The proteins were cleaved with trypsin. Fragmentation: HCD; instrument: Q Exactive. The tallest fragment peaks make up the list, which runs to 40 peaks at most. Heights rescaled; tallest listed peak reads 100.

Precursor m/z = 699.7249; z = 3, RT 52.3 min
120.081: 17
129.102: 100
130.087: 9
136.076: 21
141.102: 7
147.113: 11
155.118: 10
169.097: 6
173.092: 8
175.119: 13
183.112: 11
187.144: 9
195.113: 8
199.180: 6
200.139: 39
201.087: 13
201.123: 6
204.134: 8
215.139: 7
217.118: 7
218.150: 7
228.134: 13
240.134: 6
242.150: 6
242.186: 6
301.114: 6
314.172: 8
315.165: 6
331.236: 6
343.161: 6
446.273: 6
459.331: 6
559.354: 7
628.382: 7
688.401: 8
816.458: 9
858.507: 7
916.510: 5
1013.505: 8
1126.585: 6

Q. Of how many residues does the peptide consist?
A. The peptide is 19 residues long.

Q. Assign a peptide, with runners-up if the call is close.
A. NLDNTVREAILNDAVKIAK (confident)

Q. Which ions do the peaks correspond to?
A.
  129.102 y1-H2O
  130.087 y1-NH3
  147.113 y1
  200.139 a2
  201.123 y2-NH3
  218.150 y2
  228.134 b2
  301.114 internal-NDA
  314.172 internal-EAI
  315.165 a3
  331.236 y3
  343.161 b3
  459.331 y4
  858.507 y8
  1013.505 b9
  1126.585 b10

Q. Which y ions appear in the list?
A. y1, y2, y3, y4 and y8.